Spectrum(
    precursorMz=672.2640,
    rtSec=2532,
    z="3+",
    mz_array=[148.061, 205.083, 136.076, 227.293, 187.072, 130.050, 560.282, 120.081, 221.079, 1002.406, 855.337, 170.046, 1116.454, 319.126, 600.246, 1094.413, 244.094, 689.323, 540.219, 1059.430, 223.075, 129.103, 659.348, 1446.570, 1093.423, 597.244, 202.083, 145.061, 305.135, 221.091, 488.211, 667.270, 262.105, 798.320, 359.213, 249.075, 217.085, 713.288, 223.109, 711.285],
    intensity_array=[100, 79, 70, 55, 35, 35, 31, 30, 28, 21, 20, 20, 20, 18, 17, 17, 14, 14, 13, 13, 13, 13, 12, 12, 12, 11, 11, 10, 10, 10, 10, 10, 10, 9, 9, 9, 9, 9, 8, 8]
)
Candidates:
1. GGSGGSHGGGSGFGGESGGSYGGGE (99%)
PTMs: none | Molecular formula: C79H111N27O36 | Precursor error: +0.8 ppm | Source protein: Keratin, type I cytoskeletal 9 (KRT9, P35527) | Taxon: Homo sapiens | Precursor neutral mass: 2013.770 Da | Cleavage: one end was not made by the enzyme | Residues the ladder does not order: G1-S3, G4-H7, E16-G19, S20-Y21
Assignments:
mz,ion
120.081,imm(F)
130.050,y1-H2O
136.076,imm(Y)
145.061,int. GS
148.061,y1
187.072,y2-H2O
202.083,b3
205.083,y2
221.091,int. YG
244.094,y3-H2O
262.105,y3
319.126,y4
540.219,b7
597.244,b8
711.285,b10
798.320,b11
855.337,b12
1002.406,b13
1059.430,b14
1116.454,b15
1446.570,b19

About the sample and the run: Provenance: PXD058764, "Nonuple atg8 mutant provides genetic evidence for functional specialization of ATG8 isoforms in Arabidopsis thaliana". The sample is from Arabidopsis thaliana. Sample conditions: strain: Col-0; material: seedlings, 7-day-old; extract: streptavidin pull-down of biotinylated proteins, on-bead trypsin digest. Peptides were generated by digestion with trypsin. Acquired on Orbitrap Exploris 480 with HCD.